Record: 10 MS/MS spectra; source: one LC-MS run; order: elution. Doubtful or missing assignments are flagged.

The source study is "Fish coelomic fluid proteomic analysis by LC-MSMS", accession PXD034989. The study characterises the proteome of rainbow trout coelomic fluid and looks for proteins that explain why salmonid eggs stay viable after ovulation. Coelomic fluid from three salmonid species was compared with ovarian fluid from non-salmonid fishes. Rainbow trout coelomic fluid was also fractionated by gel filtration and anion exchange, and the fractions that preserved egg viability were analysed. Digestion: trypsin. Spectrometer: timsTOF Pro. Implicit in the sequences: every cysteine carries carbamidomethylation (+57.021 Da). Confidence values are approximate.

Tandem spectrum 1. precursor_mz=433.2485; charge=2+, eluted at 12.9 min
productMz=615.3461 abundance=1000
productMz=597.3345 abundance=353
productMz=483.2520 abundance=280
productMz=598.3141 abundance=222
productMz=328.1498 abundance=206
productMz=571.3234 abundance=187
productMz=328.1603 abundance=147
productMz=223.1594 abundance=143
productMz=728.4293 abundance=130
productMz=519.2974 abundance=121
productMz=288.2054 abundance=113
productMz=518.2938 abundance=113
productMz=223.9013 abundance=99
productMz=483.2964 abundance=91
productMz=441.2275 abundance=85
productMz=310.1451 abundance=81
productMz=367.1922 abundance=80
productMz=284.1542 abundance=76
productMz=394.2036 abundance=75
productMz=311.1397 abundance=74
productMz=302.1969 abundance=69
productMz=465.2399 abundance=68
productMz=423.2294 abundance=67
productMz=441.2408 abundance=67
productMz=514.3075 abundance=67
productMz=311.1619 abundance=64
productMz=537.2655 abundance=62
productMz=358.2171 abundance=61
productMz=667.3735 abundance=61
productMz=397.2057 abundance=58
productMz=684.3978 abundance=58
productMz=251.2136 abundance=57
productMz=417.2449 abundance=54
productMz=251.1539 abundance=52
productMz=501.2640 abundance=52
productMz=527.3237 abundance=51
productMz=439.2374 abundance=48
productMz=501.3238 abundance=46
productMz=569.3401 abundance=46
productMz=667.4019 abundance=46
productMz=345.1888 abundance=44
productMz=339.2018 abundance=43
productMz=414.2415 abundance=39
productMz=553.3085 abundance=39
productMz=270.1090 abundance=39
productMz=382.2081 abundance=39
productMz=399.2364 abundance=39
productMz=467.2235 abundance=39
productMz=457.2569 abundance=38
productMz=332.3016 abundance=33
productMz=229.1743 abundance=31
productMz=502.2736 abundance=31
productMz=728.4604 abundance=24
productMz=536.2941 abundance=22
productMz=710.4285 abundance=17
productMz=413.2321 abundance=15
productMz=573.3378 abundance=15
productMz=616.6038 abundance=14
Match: HLPTEIR, fairly high
Bond coverage: 5 of 6; Stretches of unproven order: I6-R7
Assigned peaks: 288.2054 (y2 +IR), 417.2449 (y3 +E), 518.2938 (y4 +T), 615.3461 (y5 +P), 728.4293 (y6 +L), 251.1539 (b2 +HL), 399.2364 (y3-H2O), 501.2640 (y4-NH3), 597.3345 (y5-H2O), 598.3141 (y5-NH3), 710.4285 (y6-H2O), 223.1594 (a2), 328.1498 (int(PTE))

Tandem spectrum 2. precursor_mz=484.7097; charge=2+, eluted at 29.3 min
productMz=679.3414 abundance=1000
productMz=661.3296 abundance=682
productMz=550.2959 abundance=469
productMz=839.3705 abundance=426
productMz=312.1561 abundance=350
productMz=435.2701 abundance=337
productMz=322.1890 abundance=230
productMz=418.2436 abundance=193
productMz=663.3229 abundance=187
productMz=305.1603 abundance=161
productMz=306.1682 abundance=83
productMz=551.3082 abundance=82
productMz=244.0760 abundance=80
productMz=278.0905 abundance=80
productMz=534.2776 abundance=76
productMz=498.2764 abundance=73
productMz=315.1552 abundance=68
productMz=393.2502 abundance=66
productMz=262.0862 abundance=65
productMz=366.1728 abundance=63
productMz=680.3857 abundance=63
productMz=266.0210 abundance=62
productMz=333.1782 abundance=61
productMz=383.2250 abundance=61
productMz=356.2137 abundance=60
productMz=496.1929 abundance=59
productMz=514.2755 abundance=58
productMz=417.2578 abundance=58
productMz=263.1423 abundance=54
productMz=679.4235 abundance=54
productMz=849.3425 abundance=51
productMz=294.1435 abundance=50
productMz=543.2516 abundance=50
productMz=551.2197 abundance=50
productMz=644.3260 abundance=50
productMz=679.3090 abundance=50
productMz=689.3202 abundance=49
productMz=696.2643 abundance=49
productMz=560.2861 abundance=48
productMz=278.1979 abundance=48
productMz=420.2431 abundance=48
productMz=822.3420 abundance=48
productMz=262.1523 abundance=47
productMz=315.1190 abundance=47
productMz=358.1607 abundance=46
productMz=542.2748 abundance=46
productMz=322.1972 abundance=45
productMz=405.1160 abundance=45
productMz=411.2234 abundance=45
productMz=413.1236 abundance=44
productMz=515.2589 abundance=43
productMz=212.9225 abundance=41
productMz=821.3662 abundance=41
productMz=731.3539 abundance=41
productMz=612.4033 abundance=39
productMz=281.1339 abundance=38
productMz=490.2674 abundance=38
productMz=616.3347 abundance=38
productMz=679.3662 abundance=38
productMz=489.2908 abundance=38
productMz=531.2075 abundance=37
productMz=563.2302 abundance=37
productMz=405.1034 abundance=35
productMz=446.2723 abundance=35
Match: ECEDIFR, fairly high
Bond coverage: 5 of 6; Stretches of unproven order: F6-R7
Assigned peaks: 322.1890 (y2 +FR), 435.2701 (y3 +I), 550.2959 (y4 +D), 679.3414 (y5 +E), 839.3705 (y6 +C), 305.1603 (y2-NH3), 417.2578 (y3-H2O), 418.2436 (y3-NH3), 661.3296 (y5-H2O), 821.3662 (y6-H2O), 822.3420 (y6-NH3), 262.0862 (a2), 358.1607 (int(EDI))

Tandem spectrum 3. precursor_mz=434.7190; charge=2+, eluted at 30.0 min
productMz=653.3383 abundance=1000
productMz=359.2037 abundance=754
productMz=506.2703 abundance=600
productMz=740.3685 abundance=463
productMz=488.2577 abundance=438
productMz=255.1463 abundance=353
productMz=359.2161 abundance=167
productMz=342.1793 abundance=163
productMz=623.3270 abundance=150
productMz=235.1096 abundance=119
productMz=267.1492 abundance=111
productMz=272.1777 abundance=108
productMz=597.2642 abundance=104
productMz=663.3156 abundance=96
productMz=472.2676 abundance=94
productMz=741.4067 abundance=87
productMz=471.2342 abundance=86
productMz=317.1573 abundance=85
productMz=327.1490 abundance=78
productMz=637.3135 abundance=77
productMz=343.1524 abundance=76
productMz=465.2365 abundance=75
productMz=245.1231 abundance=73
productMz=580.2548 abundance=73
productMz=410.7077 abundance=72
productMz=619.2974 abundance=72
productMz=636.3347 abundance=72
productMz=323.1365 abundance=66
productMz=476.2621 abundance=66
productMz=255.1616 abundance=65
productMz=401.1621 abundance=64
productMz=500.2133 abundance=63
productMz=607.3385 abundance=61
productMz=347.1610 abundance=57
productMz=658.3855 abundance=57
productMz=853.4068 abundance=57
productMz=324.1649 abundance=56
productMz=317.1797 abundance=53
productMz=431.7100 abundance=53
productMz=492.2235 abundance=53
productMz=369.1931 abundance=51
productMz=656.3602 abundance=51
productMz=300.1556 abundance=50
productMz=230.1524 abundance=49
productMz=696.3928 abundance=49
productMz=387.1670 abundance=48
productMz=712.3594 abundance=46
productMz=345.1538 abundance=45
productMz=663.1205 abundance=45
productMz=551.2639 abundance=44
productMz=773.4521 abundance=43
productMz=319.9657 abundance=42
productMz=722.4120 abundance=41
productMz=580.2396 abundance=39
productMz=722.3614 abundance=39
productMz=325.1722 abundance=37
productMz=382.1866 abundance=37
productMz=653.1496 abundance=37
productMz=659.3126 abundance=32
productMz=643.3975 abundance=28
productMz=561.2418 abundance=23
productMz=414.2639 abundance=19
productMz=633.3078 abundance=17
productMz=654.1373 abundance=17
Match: QSFFSPR, fairly high
Bond coverage: 5 of 6; Stretches of unproven order: P6-R7
Assigned peaks: 359.2037 (y3 +SPR), 506.2703 (y4 +F), 653.3383 (y5 +F), 740.3685 (y6 +S), 597.2642 (b5), 255.1463 (y2-NH3), 342.1793 (y3-NH3), 488.2577 (y4-H2O), 245.1231 (y4-NH3(2+)), 722.3614 (y6-H2O), 345.1538 (b3-H2O), 492.2235 (b4-H2O), 580.2396 (b5-NH3)

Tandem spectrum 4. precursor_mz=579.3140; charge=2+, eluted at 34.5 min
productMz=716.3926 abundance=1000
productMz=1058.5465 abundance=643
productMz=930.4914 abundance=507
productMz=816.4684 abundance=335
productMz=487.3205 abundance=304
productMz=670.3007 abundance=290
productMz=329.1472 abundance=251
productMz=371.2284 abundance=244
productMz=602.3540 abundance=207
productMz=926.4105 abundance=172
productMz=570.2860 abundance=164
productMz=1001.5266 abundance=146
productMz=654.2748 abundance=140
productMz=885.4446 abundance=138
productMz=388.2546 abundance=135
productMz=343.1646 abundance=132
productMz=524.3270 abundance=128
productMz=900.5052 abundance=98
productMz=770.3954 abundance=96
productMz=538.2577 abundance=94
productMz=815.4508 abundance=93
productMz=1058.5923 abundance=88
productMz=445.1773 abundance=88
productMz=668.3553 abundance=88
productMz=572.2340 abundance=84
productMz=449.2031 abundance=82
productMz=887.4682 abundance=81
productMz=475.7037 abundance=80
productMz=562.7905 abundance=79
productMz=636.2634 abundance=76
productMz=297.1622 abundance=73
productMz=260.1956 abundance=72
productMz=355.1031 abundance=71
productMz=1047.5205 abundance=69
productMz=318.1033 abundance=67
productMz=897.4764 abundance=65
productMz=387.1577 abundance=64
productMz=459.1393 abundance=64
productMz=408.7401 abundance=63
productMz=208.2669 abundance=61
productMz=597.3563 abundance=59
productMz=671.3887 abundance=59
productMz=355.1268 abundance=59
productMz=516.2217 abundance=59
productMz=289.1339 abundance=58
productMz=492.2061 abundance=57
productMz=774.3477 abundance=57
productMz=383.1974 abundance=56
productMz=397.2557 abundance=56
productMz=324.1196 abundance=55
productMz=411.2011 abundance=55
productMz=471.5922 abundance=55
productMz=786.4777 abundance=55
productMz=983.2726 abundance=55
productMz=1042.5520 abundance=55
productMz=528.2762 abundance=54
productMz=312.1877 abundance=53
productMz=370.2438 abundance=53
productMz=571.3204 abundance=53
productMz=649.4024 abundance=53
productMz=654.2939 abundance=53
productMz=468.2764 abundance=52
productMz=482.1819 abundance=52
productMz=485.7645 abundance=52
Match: VGADVNDVQLK, high
Bond coverage: 9 of 10; Stretches of unproven order: L10-K11
Assigned peaks: 260.1956 (y2 +LK), 388.2546 (y3 +Q), 487.3205 (y4 +V), 602.3540 (y5 +D), 716.3926 (y6 +N), 815.4508 (y7 +V), 930.4914 (y8 +D), 1001.5266 (y9 +A), 1058.5465 (y10 +G), 343.1646 (b4), 370.2438 (y3-H2O), 371.2284 (y3-NH3), 538.2577 (b6-H2O), 654.2748 (b7-NH3), 329.1472 (int(DVN))

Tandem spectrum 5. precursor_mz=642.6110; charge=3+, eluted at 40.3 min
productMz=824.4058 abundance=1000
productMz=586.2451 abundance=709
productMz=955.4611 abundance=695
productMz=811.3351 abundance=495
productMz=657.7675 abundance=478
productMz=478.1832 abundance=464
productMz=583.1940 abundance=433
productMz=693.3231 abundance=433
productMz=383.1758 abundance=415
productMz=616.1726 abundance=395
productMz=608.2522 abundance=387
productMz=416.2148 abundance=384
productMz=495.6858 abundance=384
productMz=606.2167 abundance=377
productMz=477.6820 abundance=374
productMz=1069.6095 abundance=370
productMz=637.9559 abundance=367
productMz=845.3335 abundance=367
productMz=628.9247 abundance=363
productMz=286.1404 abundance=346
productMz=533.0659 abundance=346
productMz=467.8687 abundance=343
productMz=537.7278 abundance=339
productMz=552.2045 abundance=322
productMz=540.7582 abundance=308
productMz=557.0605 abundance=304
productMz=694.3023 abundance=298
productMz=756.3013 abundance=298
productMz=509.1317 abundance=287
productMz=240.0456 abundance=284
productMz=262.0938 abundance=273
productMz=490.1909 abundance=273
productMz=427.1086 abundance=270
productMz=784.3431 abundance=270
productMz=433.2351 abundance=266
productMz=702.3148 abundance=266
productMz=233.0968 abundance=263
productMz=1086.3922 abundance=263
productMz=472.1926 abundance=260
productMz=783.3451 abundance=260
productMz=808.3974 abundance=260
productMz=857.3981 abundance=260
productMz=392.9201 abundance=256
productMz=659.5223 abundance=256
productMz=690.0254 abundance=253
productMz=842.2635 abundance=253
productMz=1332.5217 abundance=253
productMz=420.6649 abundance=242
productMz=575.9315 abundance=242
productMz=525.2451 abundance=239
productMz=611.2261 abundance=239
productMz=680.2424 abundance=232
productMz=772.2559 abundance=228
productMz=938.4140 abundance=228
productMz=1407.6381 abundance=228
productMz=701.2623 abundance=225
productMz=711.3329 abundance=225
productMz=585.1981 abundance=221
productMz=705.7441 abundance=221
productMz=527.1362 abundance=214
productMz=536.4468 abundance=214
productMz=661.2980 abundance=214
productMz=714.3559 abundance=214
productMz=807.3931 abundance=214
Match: CPTCDHSLMLDYQTGK, fairly high
Bond coverage: 7 of 15; Stretches of unproven order: C1-T3, D5-L8, D11-Y12, T14-K16
Assigned peaks: 433.2351 (y4), 711.3329 (y6 +DY), 824.4058 (y7 +L), 955.4611 (y8 +M), 1407.6381 (y12), 784.3431 (y13(2+) +C), 608.2522 (b10(2+)), 811.3351 (b13(2+) +DYQ), 416.2148 (y4-NH3), 693.3231 (y6-H2O), 694.3023 (y6-NH3), 807.3931 (y7-NH3), 938.4140 (y8-NH3), 611.2261 (int(PTCDH))

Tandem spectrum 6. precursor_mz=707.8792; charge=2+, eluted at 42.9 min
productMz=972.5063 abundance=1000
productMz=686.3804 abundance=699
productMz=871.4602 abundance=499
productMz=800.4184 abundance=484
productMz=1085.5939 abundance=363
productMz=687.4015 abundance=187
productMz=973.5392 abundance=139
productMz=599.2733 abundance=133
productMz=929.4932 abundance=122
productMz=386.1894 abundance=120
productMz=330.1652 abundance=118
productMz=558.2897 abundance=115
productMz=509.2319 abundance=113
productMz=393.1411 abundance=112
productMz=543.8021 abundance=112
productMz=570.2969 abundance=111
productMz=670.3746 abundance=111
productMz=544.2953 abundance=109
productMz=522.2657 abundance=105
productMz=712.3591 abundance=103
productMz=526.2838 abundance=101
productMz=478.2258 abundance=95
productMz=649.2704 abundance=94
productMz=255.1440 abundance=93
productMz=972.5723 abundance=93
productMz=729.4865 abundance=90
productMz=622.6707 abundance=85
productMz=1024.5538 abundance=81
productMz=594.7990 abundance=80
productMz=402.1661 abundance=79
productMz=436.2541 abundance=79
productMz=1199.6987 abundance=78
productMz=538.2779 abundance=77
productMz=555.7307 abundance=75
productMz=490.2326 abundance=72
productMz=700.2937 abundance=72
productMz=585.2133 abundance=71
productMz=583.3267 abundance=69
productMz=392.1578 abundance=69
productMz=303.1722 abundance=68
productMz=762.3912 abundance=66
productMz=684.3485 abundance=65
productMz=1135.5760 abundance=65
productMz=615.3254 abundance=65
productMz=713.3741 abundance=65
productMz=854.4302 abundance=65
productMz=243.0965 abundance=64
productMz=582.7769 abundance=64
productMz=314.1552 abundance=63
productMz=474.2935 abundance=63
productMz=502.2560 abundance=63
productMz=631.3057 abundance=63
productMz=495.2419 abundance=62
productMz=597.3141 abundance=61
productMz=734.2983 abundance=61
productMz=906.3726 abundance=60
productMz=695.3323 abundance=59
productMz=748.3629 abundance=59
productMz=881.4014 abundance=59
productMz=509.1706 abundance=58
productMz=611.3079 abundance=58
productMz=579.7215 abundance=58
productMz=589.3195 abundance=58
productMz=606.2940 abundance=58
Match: TDLITANPSQINK, high
Bond coverage: 6 of 12; Stretches of unproven order: T1-L3, S9-K13
Assigned peaks: 589.3195 (y5), 686.3804 (y6 +P), 800.4184 (y7 +N), 871.4602 (y8 +A), 972.5063 (y9 +T), 1085.5939 (y10 +I), 330.1652 (b3 +TDL), 544.2953 (b5 +IT), 615.3254 (b6 +A), 854.4302 (y8-NH3), 526.2838 (b5-H2O), 597.3141 (b6-H2O)

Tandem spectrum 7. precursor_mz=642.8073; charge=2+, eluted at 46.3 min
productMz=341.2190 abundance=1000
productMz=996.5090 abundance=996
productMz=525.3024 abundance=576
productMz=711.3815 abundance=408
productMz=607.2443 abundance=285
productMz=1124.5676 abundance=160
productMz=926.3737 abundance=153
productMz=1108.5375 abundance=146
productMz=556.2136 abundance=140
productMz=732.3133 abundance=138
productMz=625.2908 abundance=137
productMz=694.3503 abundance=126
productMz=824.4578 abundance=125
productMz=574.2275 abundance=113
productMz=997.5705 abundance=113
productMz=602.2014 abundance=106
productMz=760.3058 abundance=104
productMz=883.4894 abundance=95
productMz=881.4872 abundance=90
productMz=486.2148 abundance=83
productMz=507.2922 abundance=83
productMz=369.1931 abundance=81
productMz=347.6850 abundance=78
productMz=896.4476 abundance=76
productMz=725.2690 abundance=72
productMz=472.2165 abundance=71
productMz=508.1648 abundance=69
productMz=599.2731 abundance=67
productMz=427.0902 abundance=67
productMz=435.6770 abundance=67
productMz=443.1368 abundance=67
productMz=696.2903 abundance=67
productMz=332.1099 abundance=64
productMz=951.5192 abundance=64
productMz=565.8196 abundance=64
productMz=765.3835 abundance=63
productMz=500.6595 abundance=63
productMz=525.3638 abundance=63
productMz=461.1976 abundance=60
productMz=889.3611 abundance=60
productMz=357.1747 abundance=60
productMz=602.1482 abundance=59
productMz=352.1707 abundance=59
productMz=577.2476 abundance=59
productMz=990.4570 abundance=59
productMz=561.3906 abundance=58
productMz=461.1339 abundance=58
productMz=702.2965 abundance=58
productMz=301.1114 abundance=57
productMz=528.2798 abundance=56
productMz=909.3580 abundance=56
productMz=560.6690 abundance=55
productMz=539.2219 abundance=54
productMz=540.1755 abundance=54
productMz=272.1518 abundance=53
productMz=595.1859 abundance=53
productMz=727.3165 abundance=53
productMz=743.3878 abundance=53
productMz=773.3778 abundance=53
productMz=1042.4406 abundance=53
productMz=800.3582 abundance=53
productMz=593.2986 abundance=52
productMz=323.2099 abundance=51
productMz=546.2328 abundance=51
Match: EDSEIWYSKK, medium
Assigned peaks: 525.3024 (y4), 711.3815 (y5 +W), 824.4578 (y6 +I), 332.1099 (b3 +EDS), 574.2275 (b5 +EI), 760.3058 (b6 +W), 507.2922 (y4-H2O), 694.3503 (y5-NH3), 347.6850 (y5-NH3(2+)), 443.1368 (b4-H2O), 556.2136 (b5-H2O), 732.3133 (a6)

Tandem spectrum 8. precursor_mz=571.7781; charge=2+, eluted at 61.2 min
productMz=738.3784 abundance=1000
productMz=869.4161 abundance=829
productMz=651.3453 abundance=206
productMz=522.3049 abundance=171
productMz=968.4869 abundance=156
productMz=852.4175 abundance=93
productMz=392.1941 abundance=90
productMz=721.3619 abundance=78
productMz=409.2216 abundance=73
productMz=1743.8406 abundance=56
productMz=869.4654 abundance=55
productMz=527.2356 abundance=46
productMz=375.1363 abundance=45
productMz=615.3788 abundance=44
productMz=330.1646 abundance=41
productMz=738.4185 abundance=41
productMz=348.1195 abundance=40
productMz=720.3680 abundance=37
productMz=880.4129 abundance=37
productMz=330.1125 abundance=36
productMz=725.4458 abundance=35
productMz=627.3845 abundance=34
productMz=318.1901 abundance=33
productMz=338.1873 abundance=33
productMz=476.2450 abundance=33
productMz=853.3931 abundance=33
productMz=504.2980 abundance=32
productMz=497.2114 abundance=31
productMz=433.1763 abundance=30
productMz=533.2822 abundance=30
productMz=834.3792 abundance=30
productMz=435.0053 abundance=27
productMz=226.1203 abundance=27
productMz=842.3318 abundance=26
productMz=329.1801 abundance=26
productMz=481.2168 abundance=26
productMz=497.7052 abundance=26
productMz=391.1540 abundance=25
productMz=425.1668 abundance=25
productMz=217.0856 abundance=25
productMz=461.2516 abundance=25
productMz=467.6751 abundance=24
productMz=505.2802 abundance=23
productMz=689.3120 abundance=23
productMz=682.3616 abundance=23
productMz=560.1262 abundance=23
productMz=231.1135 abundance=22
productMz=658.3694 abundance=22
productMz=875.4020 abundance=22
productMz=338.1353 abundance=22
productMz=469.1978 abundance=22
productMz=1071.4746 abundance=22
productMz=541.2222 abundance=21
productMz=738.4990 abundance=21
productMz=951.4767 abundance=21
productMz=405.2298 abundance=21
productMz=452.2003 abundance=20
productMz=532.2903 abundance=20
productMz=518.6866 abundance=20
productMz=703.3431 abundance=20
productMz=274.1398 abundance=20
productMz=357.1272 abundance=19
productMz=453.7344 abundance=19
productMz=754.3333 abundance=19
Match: SSVMSEIFSR, high
Bond coverage: 6 of 9; Stretches of unproven order: F8-R10
Assigned peaks: 409.2216 (y3 +FSR), 522.3049 (y4 +I), 651.3453 (y5 +E), 738.3784 (y6 +S), 869.4161 (y7 +M), 968.4869 (y8 +V), 274.1398 (b3 +SSV), 392.1941 (y3-NH3), 504.2980 (y4-H2O), 505.2802 (y4-NH3), 720.3680 (y6-H2O), 330.1125 (int(MSE-H2O)), 330.1646 (int(SEI)), 348.1195 (int(MSE))

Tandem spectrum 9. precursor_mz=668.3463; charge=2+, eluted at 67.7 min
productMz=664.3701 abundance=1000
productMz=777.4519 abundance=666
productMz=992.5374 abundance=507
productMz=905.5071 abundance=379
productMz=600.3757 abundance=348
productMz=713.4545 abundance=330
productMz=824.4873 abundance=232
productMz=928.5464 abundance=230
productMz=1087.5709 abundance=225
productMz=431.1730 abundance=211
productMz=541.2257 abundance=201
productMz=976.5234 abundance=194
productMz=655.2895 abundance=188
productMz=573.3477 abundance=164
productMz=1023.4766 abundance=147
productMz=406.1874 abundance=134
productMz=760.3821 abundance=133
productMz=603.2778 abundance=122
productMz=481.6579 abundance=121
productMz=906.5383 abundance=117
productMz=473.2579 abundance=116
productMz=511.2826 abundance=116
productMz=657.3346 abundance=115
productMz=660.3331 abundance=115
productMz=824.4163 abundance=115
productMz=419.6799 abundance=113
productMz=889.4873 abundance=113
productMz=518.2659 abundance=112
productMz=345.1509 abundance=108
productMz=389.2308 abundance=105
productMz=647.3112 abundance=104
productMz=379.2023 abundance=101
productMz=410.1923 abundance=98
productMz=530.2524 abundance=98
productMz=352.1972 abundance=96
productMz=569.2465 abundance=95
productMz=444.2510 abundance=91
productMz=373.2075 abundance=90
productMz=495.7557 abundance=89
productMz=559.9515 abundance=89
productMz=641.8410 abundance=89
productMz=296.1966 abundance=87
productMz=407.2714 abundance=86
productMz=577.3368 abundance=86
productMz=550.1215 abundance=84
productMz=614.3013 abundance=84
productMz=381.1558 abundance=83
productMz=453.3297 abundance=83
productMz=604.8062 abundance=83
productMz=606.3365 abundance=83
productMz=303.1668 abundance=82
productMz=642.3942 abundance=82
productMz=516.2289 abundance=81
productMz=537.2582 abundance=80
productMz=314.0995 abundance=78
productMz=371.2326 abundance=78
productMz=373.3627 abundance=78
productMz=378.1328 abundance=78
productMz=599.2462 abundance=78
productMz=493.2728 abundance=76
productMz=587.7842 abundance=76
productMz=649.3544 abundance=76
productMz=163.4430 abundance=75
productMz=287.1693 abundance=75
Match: DDLSQISLLGM(+15.99)K, fairly high
Bond coverage: 5 of 11; Stretches of unproven order: D1-L3, L8-K12
Assigned peaks: 577.3368 (y5), 664.3701 (y6 +S), 777.4519 (y7 +I), 389.2308 (y7(2+)), 905.5071 (y8 +Q), 992.5374 (y9 +S), 431.1730 (b4), 287.1693 (y3-CH4SO), 713.4545 (y7-CH4SO), 444.2510 (y8-H2O(2+)), 928.5464 (y9-CH4SO), 541.2257 (b5-H2O), 655.2895 (b6-NH3)

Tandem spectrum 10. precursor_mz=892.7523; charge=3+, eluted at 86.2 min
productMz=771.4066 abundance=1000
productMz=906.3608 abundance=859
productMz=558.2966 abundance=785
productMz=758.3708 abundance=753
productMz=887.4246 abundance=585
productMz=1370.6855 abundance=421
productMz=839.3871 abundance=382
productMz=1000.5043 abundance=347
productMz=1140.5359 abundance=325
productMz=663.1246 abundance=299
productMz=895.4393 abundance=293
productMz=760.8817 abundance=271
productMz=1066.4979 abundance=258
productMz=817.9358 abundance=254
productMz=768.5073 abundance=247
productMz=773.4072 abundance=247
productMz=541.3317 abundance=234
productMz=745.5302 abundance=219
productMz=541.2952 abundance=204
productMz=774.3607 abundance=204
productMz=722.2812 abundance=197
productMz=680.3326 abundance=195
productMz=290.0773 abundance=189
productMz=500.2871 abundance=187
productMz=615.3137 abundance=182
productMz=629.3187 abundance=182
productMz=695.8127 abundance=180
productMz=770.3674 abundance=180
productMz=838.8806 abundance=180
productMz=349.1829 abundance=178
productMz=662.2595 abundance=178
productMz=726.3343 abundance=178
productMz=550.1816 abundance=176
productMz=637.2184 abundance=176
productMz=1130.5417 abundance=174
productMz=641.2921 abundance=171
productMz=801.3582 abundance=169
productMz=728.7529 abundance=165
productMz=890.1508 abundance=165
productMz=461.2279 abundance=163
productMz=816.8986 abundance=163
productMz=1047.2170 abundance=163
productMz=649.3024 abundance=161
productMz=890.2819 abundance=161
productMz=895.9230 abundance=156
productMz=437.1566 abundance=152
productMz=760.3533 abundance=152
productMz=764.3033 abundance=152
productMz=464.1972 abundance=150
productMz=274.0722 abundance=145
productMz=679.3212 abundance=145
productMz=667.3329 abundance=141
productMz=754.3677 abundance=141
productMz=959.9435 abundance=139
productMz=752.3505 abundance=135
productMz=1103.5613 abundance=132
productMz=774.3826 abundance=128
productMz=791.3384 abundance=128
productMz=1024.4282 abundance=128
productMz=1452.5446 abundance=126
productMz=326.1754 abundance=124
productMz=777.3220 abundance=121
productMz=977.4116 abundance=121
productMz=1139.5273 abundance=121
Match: APEVFNLPSFCEGVELEEAPEGQK, fairly high
Bond coverage: 8 of 23; Stretches of unproven order: A1-V4, F5-L7, P8-E15, E21-K24
Assigned peaks: 461.2279 (y4), 558.2966 (y5 +P), 629.3187 (y6 +A), 758.3708 (y7 +E), 887.4246 (y8 +E), 1000.5043 (y9 +L), 1140.5359 (y20(2+)), 771.4066 (b7), 641.2921 (b6-NH3), 754.3677 (b7-NH3), 326.1754 (int(PEV))